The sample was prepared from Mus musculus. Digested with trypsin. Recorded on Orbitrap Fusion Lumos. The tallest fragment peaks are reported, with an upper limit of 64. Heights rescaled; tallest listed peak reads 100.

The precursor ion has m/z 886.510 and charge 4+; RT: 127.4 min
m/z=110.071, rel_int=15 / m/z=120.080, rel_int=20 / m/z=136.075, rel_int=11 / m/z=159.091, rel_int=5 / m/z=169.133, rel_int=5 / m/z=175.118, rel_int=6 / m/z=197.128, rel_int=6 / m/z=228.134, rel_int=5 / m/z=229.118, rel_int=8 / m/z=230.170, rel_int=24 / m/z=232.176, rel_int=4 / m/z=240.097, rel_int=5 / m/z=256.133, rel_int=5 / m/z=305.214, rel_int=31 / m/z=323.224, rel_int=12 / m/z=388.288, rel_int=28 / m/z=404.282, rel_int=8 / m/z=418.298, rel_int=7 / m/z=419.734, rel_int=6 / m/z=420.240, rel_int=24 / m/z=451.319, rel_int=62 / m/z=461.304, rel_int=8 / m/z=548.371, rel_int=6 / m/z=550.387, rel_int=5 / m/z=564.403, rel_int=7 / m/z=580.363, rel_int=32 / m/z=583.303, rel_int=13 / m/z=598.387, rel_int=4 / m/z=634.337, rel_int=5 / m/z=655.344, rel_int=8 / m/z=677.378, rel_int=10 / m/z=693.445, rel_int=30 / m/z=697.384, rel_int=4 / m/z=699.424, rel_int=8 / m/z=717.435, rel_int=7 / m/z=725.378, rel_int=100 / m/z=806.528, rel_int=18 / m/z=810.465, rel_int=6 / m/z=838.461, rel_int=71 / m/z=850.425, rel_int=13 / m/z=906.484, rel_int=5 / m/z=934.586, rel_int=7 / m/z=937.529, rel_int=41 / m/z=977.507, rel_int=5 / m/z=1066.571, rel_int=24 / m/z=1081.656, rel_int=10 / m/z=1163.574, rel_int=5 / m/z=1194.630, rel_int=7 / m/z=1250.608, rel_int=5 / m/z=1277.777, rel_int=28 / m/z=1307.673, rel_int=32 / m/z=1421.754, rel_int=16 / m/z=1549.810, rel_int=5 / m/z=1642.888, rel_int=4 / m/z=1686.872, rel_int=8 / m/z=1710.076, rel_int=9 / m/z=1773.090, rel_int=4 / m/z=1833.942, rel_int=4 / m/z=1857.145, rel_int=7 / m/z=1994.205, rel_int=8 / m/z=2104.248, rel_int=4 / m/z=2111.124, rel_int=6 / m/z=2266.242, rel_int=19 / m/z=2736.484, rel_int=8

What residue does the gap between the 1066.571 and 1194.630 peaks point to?
The step is 128.059; glutamine (Q) has residue mass 128.059 and matches it.

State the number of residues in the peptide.
22 amino acid residues.

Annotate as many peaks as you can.
451.319 -> y1, 580.363 -> y2, 693.445 -> y3, 806.528 -> y4, 934.586 -> y5, 1081.656 -> y6, 1277.777 -> y8, 1710.076 -> y9, 1857.145 -> y10, 1994.205 -> y11, 420.240 -> b1, 583.303 -> b2, 725.378 -> b4, 838.461 -> b5, 937.529 -> b6, 1066.571 -> b7, 1194.630 -> b8, 1421.754 -> b10, 1549.810 -> b11, 1686.872 -> b12, 1833.942 -> b13, 2266.242 -> b14, 2104.248 -> y12-H2O, 697.384 -> a4, 810.465 -> a5, 169.133 -> internal PV-CO, 197.128 -> internal PV, 228.134 -> internal NL, 229.118 -> internal VE, 717.435 -> internal HFK(tmtpro), 110.071 -> immonium H, 120.080 -> immonium F, 136.075 -> immonium Y, 305.214 -> whole tag

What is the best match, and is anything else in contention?
1. (tmtpro)-DYAAIVEQNLQHFK(tmtpro)PVFQLLEK(tmtpro) (prob. 0.99)

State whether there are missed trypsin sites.
No missed sites.

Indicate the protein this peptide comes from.
Dermatan-sulfate epimerase (Dse, Q8BLI4), residues 737 to 758.

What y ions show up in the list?
y1, y2, y3, y4, y5, y6, y8, y9, y10 and y11.

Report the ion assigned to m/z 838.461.
The annotation at m/z 838.461 is b5, which stands for the first 5 residues (DYAAI), charge 1+.